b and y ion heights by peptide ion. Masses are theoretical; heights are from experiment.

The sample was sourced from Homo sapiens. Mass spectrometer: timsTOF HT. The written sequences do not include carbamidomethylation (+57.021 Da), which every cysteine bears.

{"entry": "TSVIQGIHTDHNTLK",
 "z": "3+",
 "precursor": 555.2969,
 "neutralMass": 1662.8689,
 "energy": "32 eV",
 "masses": [361.245, 483.244, 568.296, 612.346, 688.868, 738.402, 781.918, 828.421, 965.480, 1135.585],
 "heights": [4897, 10000, 9517, 4966, 5449, 9175, 4622, 4551, 5723, 7793],
 "assignment": ["y3", "y8++", "y10++", "y5", "y12++", "y13++", "y14++", "y7", "y8", "y10"]}

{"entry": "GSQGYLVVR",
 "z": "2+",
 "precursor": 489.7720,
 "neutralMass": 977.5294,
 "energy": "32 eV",
 "masses": [274.187, 373.256, 486.340, 649.403, 706.425, 834.483],
 "heights": [4263, 10000, 2090, 3770, 3770, 1721],
 "assignment": ["y2", "y3", "y4", "y5", "y6", "y7"]}

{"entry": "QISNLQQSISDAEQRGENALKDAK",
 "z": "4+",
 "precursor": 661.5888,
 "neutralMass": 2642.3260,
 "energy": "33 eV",
 "masses": [218.150, 333.177, 443.225, 556.309, 615.333, 684.367, 715.373, 772.887, 812.426, 816.403, 872.945, 888.479, 899.458, 916.461, 980.490, 1044.519, 1213.599],
 "heights": [7296, 4968, 10000, 2956, 6416, 4528, 6915, 6727, 2516, 6475, 1509, 5534, 3962, 5094, 7361, 2893, 2893],
 "assignment": ["y2", "y3", "b4", "b5", "y11++", "b6", "y13++", "y14++", "b7", "y15++", "y16++", "y8", "b8", "y17++", "y18++", "y19++", "b22++"]}

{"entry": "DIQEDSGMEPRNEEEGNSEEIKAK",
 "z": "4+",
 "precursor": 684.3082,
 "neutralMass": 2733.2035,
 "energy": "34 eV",
 "masses": [346.245, 357.177, 402.727, 459.329, 486.219, 588.372, 681.823, 717.414, 745.300, 804.446, 865.421, 880.357, 918.489, 929.943, 975.511, 1023.973, 1104.553],
 "heights": [10000, 5874, 3872, 4766, 3489, 6680, 3149, 2639, 2852, 1149, 3149, 3276, 1617, 6343, 2979, 8130, 4255],
 "assignment": ["y3", "b3", "y7++", "y4", "b4", "y5", "y12++", "y6", "b7", "y7", "y15++", "b15++", "y8", "y16++", "y9", "y18++", "y10"]}

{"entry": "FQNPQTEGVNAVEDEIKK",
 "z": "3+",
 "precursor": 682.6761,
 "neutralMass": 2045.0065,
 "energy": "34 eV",
 "masses": [275.208, 276.134, 388.292, 390.177, 466.258, 523.280, 572.814, 632.361, 665.846, 761.404, 780.399, 828.926, 845.379, 860.472, 885.947, 902.400, 931.509, 949.976, 1001.469, 1045.552, 1201.642],
 "heights": [3168, 5112, 6945, 6445, 5557, 4001, 4391, 3223, 4333, 1779, 10000, 7559, 4945, 6390, 3000, 2167, 3947, 3335, 3113, 3223, 4668],
 "assignment": ["y2", "b2", "y3", "b3", "y8++", "y9++", "y10++", "y5", "y12++", "y6", "y14++", "y15++", "b7", "y7", "y16++", "b8", "y8", "y17++", "b9", "y9", "y11"]}

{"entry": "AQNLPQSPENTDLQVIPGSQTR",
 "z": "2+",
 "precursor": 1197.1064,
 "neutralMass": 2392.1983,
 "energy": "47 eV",
 "masses": [427.230, 645.331, 758.416, 1079.512, 1098.627],
 "heights": [9360, 2480, 10000, 5439, 7041],
 "assignment": ["b4", "y6", "y7", "b10", "y10"]}

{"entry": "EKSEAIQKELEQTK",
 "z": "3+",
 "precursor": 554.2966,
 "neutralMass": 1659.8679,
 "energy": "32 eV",
 "masses": [502.275, 558.817, 594.335, 618.346, 702.372, 747.388, 766.420, 875.483],
 "heights": [3237, 7441, 5361, 1498, 10000, 4590, 4639, 4590],
 "assignment": ["y8++", "y9++", "y10++", "y5", "y12++", "y6", "y13++", "y7"]}

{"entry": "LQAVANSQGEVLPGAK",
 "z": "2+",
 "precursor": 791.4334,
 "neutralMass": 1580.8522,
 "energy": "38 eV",
 "masses": [313.187, 372.224, 412.255, 485.308, 684.367, 713.419, 770.441, 985.531, 1099.574, 1170.611, 1210.643, 1269.680],
 "heights": [2380, 10000, 4226, 5239, 5771, 4346, 3333, 4644, 2440, 3572, 2620, 3333],
 "assignment": ["b3", "y4", "b4", "y5", "b7", "y7", "y8", "y10", "y11", "y12", "b12", "y13"]}